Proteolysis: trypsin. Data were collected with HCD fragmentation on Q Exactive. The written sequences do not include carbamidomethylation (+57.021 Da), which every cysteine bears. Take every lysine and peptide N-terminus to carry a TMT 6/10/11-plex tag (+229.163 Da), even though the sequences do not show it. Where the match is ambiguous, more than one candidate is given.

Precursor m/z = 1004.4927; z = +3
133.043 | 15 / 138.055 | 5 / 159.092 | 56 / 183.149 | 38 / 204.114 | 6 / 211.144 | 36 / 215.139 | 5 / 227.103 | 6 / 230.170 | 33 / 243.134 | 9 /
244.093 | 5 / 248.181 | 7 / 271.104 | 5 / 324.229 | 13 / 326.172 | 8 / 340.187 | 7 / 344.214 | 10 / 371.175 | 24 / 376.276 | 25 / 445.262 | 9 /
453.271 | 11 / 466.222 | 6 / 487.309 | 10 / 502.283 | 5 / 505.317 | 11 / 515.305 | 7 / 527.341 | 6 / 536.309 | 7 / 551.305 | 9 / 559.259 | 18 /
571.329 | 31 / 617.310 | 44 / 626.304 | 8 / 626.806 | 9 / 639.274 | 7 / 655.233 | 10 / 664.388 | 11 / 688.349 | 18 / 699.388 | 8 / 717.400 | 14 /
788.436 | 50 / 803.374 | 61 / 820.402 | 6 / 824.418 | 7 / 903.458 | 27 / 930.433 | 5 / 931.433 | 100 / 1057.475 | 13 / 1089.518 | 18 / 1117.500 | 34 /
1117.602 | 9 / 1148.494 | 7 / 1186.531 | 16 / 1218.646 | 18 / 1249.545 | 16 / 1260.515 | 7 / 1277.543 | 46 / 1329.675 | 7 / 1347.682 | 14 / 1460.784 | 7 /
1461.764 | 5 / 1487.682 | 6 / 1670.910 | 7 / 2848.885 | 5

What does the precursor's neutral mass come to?
The expression (m/z − 1.00728) × 3 evaluates to 3010.456 Da.

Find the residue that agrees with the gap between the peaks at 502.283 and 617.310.
Measured gap 115.027 versus residue mass 115.027: a match to aspartate (D).

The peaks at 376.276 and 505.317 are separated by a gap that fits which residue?
Taking the difference yields 129.041, in agreement with glutamate (E), residue mass 129.043.

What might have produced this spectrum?
NTGDADQWCPLLETLTDAEM[+15.9949]EK (90%)

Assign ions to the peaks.
931.43 → b_7
803.37 → b_6
159.09 → imm. W
788.44 → y_5-CH4SO
1277.54 → b_9
617.31 → b_4
183.15 → int(PL-CO)
211.14 → int(PL)
230.17 → cleaved tag
903.46 → y_6-CH4SO
376.28 → y_1
371.18 → int(CPL)
1218.65 → y_9-CH4SO
688.35 → b_5
1249.55 → a_9
133.04 → imm. C(cam)
717.40 → y_4-CH4SO
1347.68 → y_10-CH4SO
324.23 → int(PLL)
453.27 → int(PLLE)
505.32 → y_2
344.21 → b_1
487.31 → y_2-H2O
243.13 → int(LE)
1117.60 → y_8-CH4SO
445.26 → b_2
1670.91 → y_13-CH4SO
1260.52 → b_9-NH3
1487.68 → b_11
502.28 → b_3
244.09 → int(DQ)
215.14 → int(TL)

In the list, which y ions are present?
y1 and y2.

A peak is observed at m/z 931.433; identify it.
Assignment for m/z 931.433: b_7, i.e. the first 7 residues (NTGDADQ), charge 1+.